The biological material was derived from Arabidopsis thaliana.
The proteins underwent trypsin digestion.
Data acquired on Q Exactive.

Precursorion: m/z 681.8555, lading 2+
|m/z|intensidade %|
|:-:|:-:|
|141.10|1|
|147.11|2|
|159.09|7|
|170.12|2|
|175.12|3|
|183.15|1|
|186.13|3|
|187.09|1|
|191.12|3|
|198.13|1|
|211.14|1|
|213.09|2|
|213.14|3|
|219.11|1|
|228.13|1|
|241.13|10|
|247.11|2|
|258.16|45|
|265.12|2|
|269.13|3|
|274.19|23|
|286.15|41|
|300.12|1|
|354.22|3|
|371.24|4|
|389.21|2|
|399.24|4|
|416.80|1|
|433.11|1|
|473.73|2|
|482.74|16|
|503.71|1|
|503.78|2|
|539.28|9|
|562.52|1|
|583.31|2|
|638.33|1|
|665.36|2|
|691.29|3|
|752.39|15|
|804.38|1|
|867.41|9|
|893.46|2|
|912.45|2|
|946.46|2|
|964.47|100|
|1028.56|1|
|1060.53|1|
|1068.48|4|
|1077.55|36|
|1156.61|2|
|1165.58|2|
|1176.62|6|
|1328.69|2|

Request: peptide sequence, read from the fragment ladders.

The precursor at m/z 681.8555 with charge 2+ has a neutral mass of 1361.696 Da.

y-ion series, C-terminus onward, starting at 19.018 (water plus a proton):
y1 175.12: +156.10 = R
y2 274.19: +99.07 = V
y3 389.21: +115.02 = D
y5 665.36: +276.15 = possibly L/I + Y (order not shown)
y6 752.39: +87.03 = S
y7 867.41: +115.02 = D
y8 964.47: +97.06 = P
y9 1077.55: +113.08 = L/I
y10 1176.62: +99.07 = V
From the last y ion to the whole peptide (MH+): 186.08 = W

b ladder, starting at 1.007 for a proton, read from the N-terminus:
b2 286.15: +285.14 = possibly E + R, or V + W (order not shown)
b3 399.24: +113.09 = L/I

What the steps support is WVLPDS[276.15 Da]DVR; they leave the rest open. L is written for L/I.

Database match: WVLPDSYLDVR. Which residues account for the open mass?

276.15: YL, 276.147 by calculation
Total: 1361.698 Da calculated, 1361.696 Da from the precursor.

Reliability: confident
Peak assignments: y1 +R = 175.12, y2 +V = 274.19, y3 +D = 389.21, y5 +YL = 665.36, y6 +S = 752.39, y7 +D = 867.41, y8 +P = 964.47, y8++ = 482.74, y9 +L = 1077.55, y9++ = 539.28, y10 +V = 1176.62, b2 +WV = 286.15, b3 +L = 399.24, y8-H2O = 946.46, y8-H2O++ = 473.73, y9-NH3 = 1060.53, a2 = 258.16, a3 = 371.24, LP-CO internal = 183.15, LP internal = 211.14, PD internal = 213.09, PDS internal = 300.12, PDSYLD internal = 691.29, immonium W = 159.09